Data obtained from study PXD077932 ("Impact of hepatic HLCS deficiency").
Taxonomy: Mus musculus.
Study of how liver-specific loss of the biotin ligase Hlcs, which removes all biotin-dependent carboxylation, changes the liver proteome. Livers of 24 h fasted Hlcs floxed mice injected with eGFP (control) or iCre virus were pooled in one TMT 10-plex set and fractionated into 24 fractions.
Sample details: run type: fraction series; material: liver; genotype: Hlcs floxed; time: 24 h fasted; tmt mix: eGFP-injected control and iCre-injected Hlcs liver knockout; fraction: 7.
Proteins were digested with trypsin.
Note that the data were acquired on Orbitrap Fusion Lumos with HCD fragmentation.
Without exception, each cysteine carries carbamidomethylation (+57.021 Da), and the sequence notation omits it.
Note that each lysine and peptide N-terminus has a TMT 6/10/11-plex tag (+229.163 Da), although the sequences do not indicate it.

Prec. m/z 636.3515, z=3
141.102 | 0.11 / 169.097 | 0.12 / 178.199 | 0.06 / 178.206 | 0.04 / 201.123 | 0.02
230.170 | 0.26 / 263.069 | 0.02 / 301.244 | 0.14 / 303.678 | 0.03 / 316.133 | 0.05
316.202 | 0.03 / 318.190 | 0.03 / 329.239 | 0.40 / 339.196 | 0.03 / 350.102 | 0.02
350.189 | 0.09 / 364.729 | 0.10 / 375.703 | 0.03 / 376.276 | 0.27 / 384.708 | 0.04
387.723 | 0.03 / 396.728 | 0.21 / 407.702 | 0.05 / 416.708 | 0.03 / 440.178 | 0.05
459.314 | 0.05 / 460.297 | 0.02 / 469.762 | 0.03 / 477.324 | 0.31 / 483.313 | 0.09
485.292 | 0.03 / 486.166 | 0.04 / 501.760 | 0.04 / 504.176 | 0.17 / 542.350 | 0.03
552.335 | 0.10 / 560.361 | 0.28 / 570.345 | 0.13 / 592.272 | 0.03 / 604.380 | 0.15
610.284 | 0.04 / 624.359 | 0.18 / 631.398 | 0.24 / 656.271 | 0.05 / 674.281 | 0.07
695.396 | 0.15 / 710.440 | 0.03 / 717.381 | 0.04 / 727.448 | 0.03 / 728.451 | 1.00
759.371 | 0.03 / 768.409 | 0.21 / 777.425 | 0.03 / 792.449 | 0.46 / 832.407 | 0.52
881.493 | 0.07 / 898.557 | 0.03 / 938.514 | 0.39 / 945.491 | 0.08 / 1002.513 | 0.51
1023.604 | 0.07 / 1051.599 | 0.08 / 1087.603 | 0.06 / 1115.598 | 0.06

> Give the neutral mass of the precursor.
1906.033 Da [(m/z − 1.00728) × 3].

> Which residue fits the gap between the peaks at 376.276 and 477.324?
Measured gap 101.048 versus residue mass 101.048: a match to threonine (T).

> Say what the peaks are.
376.276 y1 +K; 477.324 y2 +T; 624.359 y3 +M[Oxidation]; 695.396 y4 +A; 792.449 y5 +P; 396.728 y5²⁺; 329.239 b1 +V; 483.313 b3 +PG; 570.345 b4 +S; 717.381 b5 +M[Oxidation]; 832.407 b6 +D; 945.491 b7 +L; 1002.513 b8 +G; 1115.598 b9 +I; 459.314 y2-H2O; 460.297 y2-NH3; 560.361 y3-CH4SO; 303.678 y3-H2O²⁺; 631.398 y4-CH4SO; 339.196 y4-H2O²⁺; 728.451 y5-CH4SO; 364.729 y5-CH4SO²⁺; 387.723 y5-H2O²⁺; 898.557 y7-CH4SO; 552.335 b4-H2O; 768.409 b6-CH4SO; 881.493 b7-CH4SO; 938.514 b8-CH4SO; 1051.599 b9-CH4SO; 301.244 a1; 542.350 a4; 1087.603 a9; 141.102 int(PA-CO); 169.097 int(PA); 263.069 int(M[Oxidation]D); 316.133 int(PAM[Oxidation]); 350.102 int(SM[Oxidation]D); 504.176 int(PGSM[Oxidation]D); 230.170 tag ion

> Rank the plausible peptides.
{"VPGSM[Oxidation]DLGIPAM[Oxidation]TK": "99%"}

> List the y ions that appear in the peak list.
y1, y2, y3, y4 and y5.

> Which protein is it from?
Group XIIB secretory phospholipase A2-like protein (Pla2g12b, Q99P27), residues 97 to 110.

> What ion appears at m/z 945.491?
You are looking at b7 at m/z 945.491, which corresponds to the first 7 residues (VPGSMDL), charge 1+.

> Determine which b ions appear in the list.
b1, b3, b4, b5, b6, b7, b8 and b9.